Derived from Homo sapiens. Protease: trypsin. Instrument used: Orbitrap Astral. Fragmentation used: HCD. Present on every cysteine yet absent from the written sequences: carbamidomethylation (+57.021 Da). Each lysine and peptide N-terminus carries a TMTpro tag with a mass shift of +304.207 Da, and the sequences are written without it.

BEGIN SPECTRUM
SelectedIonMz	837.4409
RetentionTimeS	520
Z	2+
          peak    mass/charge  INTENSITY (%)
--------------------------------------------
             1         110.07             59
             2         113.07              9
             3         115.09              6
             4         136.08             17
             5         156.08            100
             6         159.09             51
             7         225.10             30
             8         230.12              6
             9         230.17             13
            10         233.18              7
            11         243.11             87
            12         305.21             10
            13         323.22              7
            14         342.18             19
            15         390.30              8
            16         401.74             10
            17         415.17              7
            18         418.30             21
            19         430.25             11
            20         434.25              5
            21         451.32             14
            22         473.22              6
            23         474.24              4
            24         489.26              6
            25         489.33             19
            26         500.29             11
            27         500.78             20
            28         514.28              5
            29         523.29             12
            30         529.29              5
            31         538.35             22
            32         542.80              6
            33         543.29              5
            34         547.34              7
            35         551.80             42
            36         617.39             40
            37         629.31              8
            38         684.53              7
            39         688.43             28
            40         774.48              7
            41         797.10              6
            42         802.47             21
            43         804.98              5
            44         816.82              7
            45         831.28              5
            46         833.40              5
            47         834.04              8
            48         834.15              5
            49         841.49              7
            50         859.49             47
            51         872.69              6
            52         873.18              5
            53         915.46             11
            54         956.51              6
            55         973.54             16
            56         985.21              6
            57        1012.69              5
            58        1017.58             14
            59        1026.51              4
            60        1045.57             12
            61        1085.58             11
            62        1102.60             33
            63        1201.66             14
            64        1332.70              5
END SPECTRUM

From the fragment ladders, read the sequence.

The neutral mass is 1672.867 Da for the 2+ precursor at m/z 837.4409.

y series, C-terminal end first, starting from the mass of water plus a proton (19.018):
y1 156.08: +137.06 = H
y2 243.11: +87.03 = S
y3 342.18: +99.07 = V
y4 473.22: +131.04 = M
y 629.31: +156.09 = perhaps R, or G + V (order unknown)
Last y ion to MH+: 1044.56 = a stretch that the mass alone does not identify

We read the b series from the N-terminus, starting from a proton (1.007):
b1 418.30: +417.29 = L/I with the terminal +304.21
b2 489.33: +71.03 = A
b3 617.39: +128.06 = Q
b4 688.43: +71.04 = A
b5 802.47: +114.04 = N
b6 859.49: +57.02 = G
b7 1045.57: +186.08 = W
b8 1102.60: +57.03 = G
b9 1201.66: +99.06 = V
b10 1332.70: +131.04 = M
The whole peptide (MH+ - H2O) lies 323.16 above the last b ion, matching a stretch that the mass alone does not identify

The matched peptide is LAQANGWGVMVSH, calculated mass 1672.868 Da. Note that the steps do not separate L from I.

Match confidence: 0.99
Fragment matches: 156.08 (y1) | 243.11 (y2) | 342.18 (y3) | 473.22 (y4) | 629.31 (y6) | 418.30 (b1) | 489.33 (b2) | 617.39 (b3) | 688.43 (b4) | 802.47 (b5) | 859.49 (b6) | 1045.57 (b7) | 1102.60 (b8) | 1201.66 (b9) | 1332.70 (b10) | 225.10 (y2-18) | 841.49 (b6-18) | 1085.58 (b8-17) | 390.30 (a1) | 774.48 (a5) | 1017.58 (a7) | 415.17 (int. NGWG) | 110.07 (imm(H)) | 159.09 (imm(W)) | 305.21 (whole tag)